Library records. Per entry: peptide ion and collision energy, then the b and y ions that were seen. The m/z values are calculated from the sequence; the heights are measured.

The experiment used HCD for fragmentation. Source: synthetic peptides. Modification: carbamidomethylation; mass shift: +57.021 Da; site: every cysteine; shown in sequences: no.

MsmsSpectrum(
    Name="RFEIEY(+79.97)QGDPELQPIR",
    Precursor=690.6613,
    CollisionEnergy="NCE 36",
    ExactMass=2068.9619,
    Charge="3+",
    productMz=[175.119,288.203,304.177,385.256,426.751,433.219,459.691,513.314,546.303,626.398,675.346,755.441,852.494,918.376,967.521,1024.542,1103.456,1152.601,1218.483,1444.578],
    ab=[0.22,0.02,0.05,0.48,0.30,0.25,0.03,0.21,0.22,0.55,0.63,0.26,1.00,0.20,0.04,0.08,0.09,0.01,0.47,0.01],
    ion=["y1","y2","b2","y3","y7^2","b3","b6^2","y4","b4","y5","b5","y6","y7","b6","y8","y9","b8","y10","b9","b11"]
)

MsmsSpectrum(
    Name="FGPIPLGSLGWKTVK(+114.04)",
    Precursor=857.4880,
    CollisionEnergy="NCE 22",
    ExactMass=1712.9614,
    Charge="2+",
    productMz=[261.156,302.150,360.224,415.234,461.272,589.367,625.371,650.375,682.392,727.414,755.443,769.424,775.446,783.954,832.468,882.508,939.530,945.552,1032.584,1089.605,1125.609,1202.689,1253.704,1299.742,1354.752,1453.820],
    ab=[0.29,0.10,0.05,0.33,0.06,0.08,0.09,0.35,0.04,0.02,0.25,0.05,0.04,0.08,0.11,0.06,0.02,0.04,0.06,0.14,0.04,0.02,0.04,1.00,0.04,0.17],
    ion=["y1","b3","y2","b4","y3","y4","b6","y11^2","b7","b14^2","y13^2","b8","y5","y14^2","y6","b9","b10","y7","y8","y9","b11","y10","b12","y11","b13","b14"]
)

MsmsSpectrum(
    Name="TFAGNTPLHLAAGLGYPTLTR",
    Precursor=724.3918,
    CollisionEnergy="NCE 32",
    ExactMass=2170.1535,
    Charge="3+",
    productMz=[175.119,249.123,276.167,294.179,320.160,375.711,377.182,389.251,470.238,490.298,491.225,526.780,587.351,626.328,685.383,750.414,790.451,807.436,840.975,897.997,920.520,926.507,939.468,962.026,977.541,1035.560,1048.579,1052.552,1119.616,1123.589,1194.627,1232.700,1251.648,1364.732,1369.759,1421.754,1482.843,1579.896],
    ab=[0.12,1.00,0.06,0.26,0.15,0.03,0.02,0.06,0.02,0.10,0.02,0.02,1.00,0.03,0.20,0.18,0.25,0.73,0.09,0.03,0.12,0.31,0.03,0.89,0.40,0.03,0.50,0.02,0.47,0.03,0.02,0.26,0.04,0.01,0.11,0.02,0.02,0.07],
    ion=["y1","b2","y2","y5^2","b3","y6^2","b4","y3","b9^2","y4","b5","b10^2","y5","b13^2","y13^2","y6","y15^2","y7","y16^2","y17^2","y8","y18^2","b9","y19^2","y9","y20^2","y10","b10","y11","b11","b12","y12","b13","b14","y13","b15","y14","y15"]
)

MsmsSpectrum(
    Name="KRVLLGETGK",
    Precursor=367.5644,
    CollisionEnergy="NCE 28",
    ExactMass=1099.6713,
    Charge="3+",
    productMz=[147.113,192.640,204.134,246.127,249.182,285.203,302.669,305.182,305.724,384.272,398.756,434.225,477.790,486.795,491.246,497.356,604.330,610.440,667.461,796.504],
    ab=[0.17,0.01,0.29,0.01,0.08,0.05,0.02,0.49,0.05,0.06,0.02,0.08,0.03,0.11,1.00,0.23,0.23,0.04,0.03,0.04],
    ion=["y1","b3^2","y2","y5^2","b4^2","b2","y6^2","y3","b5^2","b3","b7^2","y4","b9^2","y9^2","y5","b4","y6","b5","b6","b7"]
)

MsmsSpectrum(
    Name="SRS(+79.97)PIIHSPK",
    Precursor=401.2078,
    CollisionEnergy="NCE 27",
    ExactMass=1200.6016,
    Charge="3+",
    productMz=[147.113,234.632,244.140,244.166,291.174,331.198,396.242,411.139,436.213,468.257,479.729,528.255,581.341,621.276,694.425,734.360],
    ab=[0.39,0.60,0.19,0.51,0.40,0.68,0.47,0.52,0.21,0.96,0.24,0.22,0.73,1.00,0.09,0.33],
    ion=["y1","y4^2","b2","y2","y5^2","y3","y7^2","b3","b7^2","y4","b8^2","b9^2","y5","b5","y6","b6"]
)

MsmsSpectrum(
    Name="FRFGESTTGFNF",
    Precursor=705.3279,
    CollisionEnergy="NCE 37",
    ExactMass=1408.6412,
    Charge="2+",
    productMz=[166.086,280.129,304.177,451.245,508.267,637.309,724.341,825.389,926.437,983.458,1130.526,1244.569],
    ab=[0.33,0.19,0.16,0.04,0.05,0.43,0.16,0.17,0.17,1.00,0.19,0.13],
    ion=["y1","y2","b2","b3","b4","b5","b6","b7","b8","b9","b10","b11"]
)

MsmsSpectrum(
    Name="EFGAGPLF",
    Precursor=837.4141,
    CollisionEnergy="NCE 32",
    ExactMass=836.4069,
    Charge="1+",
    productMz=[166.086,277.118,279.170,334.140,376.223,433.245,462.198,504.282,559.251,561.303,672.335],
    ab=[0.04,0.06,0.29,0.19,1.00,0.53,0.08,0.04,0.06,0.12,0.06],
    ion=["y1","b2","y2","b3","y3","y4","b5","y5","b6","y6","b7"]
)

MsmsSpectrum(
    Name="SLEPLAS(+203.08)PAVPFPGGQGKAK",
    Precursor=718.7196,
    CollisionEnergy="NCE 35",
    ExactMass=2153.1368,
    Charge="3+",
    productMz=[147.113,201.123,218.150,330.166,346.245,371.714,403.266,427.219,445.248,493.775,540.303,543.309,588.346,611.340,627.354,645.368,742.421,889.489,986.542,1085.610,1156.647,1253.700],
    ab=[0.02,0.46,0.02,0.09,0.01,0.19,0.05,0.03,0.02,0.05,0.03,0.02,0.05,0.06,0.06,0.08,0.77,0.07,1.00,0.08,0.04,0.35],
    ion=["y1","b2","y2","b3","y3","y8^2","y4","b4","y9^2","y10^2","b5","y11^2","y6","b6","y13^2","y7","y8","y9","y10","y11","y12","y13"]
)

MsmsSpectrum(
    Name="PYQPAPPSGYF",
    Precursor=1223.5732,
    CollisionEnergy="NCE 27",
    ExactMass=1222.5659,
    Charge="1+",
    productMz=[261.123,389.182,486.235,557.272,570.256,654.325,667.309,738.346,835.398,838.409,895.431,963.457,1058.494],
    ab=[0.02,0.08,0.03,0.06,0.03,0.03,1.00,0.02,0.19,0.02,0.02,0.03,0.03],
    ion=["b2","b3","b4","b5","y5","b6","y6","y7","y8","b8","b9","y9","b10"]
)

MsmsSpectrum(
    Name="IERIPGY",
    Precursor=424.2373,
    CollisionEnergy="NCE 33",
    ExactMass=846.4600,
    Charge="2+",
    productMz=[182.081,239.103,243.134,256.663,305.190,336.155,367.695,399.235,449.239,512.319,605.341,666.393,734.383],
    ab=[0.27,0.03,0.10,0.03,0.01,0.35,0.04,0.60,0.02,0.29,0.41,0.36,1.00],
    ion=["y1","y2","b2","b4^2","b5^2","y3","y6^2","b3","y4","b4","y5","b6","y6"]
)

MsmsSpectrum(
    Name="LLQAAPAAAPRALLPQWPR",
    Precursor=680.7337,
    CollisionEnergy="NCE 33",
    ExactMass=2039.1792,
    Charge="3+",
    productMz=[175.119,227.175,272.172,355.234,426.271,617.364,652.883,683.362,688.401,723.920,772.446,807.965,843.484,907.513,964.055],
    ab=[0.02,0.08,0.02,0.08,0.03,0.04,0.05,0.04,0.07,0.06,1.00,0.38,0.56,0.49,0.04],
    ion=["y1","b2","y2","b3","b4","y10^2","y11^2","y5","y12^2","y13^2","y14^2","y15^2","y16^2","y17^2","y18^2"]
)

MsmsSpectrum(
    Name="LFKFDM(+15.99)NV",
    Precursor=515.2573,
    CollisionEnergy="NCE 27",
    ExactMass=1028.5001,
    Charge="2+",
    productMz=[118.086,232.129,261.160,379.165,389.255,399.696,456.718,458.715,494.192,536.323,641.260,651.350,769.355,798.385,912.428,916.423],
    ab=[0.14,0.16,0.39,0.09,0.06,0.09,0.17,0.01,0.05,0.06,0.09,0.10,1.00,0.33,0.31,0.60],
    ion=["y1","y2","b2","y3","b3","b6^2","b7^2","y7^2","y4","b4","y5","b5","y6","b6","b7","y7"]
)